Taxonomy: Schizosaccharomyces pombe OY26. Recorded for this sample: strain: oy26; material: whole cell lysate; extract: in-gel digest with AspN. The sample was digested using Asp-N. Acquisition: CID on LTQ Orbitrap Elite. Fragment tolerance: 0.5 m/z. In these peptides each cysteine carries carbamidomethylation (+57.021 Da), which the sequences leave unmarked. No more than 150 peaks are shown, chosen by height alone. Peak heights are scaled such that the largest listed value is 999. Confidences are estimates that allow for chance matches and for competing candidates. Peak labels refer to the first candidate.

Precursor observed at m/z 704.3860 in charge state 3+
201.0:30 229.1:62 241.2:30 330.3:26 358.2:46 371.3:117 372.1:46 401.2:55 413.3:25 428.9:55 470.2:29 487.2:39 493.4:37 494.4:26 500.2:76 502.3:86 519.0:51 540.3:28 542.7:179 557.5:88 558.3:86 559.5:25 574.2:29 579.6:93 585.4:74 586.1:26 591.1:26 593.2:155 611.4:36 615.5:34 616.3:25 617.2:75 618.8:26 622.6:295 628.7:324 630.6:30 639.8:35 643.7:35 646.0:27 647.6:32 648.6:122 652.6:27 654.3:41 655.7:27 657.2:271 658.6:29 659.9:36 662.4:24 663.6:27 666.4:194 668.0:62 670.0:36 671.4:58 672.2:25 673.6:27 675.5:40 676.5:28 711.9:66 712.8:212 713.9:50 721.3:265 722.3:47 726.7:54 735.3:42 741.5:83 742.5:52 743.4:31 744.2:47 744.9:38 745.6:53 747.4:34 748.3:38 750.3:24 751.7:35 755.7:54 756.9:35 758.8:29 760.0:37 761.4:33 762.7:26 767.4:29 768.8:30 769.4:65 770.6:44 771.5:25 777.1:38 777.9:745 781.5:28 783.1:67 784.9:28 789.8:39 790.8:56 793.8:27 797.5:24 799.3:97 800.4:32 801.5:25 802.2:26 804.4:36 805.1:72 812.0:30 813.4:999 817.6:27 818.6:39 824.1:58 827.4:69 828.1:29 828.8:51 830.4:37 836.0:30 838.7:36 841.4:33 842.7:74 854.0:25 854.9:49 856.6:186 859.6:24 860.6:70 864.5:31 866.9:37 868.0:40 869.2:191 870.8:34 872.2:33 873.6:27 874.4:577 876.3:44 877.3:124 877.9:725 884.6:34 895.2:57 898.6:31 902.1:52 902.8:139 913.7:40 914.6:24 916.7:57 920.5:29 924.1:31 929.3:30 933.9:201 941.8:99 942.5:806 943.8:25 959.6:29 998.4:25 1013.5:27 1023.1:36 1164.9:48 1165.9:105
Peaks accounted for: 557.5 = y4; 741.5 = y6; 371.3 = y6++; 856.6 = y7; 593.2 = y10++; 657.2 = y11++; 721.3 = y12++; 813.4 = y14++; 542.7 = y14+++; 877.9 = y15++; 666.4 = y17+++; 229.1 = b2; 358.2 = b3; 487.2 = b4; 671.4 = b6; 799.3 = b7; 777.9 = b14++ or y13++; 800.4 = b7 isotope
Possible peptides:
- DLEEALQQAKEDLARLLR [0.99]
PTMs: none; Error: -1.0 ppm; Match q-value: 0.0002; Protein: Keratin, type II cytoskeletal 2 epidermal (KRT2, P35908); Position in protein: 444-461; Taxon: Homo sapiens; Stretches of unproven order: A5-L6, A9-E11, L13-A14, R15-R18